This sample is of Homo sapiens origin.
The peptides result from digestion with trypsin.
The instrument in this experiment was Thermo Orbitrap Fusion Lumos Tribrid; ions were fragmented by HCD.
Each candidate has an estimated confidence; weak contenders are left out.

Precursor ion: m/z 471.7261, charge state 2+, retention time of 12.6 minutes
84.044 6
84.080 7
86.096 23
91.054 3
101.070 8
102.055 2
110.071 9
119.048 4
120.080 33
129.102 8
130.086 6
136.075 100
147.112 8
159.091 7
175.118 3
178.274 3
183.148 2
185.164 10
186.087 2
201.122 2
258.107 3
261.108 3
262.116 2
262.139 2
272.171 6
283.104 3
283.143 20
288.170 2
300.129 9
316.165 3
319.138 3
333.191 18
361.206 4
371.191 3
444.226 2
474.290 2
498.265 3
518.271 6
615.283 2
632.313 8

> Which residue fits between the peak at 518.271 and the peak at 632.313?
The gap comes to 114.042. The residue that fits is asparagine (N), residue mass 114.043.

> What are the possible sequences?
1) YFNGQWK	probable, 95%

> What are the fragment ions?
imm Q-NH3 84.044; imm K-NH3 84.080; imm Q 101.070; imm F 120.080; y1-H2O+ 129.102; y1-NH3+ 130.086; imm Y 136.075; y1+ 147.112; imm W 159.091; GQ internal 186.087; FN internal 262.116; a2+ 283.143; NGQ internal 300.129; y2-NH3+ 316.165; FNG internal 319.138; y2+ 333.191; y3-NH3+ 444.226; y4+ 518.271; y5-NH3+ 615.283; y5+ 632.313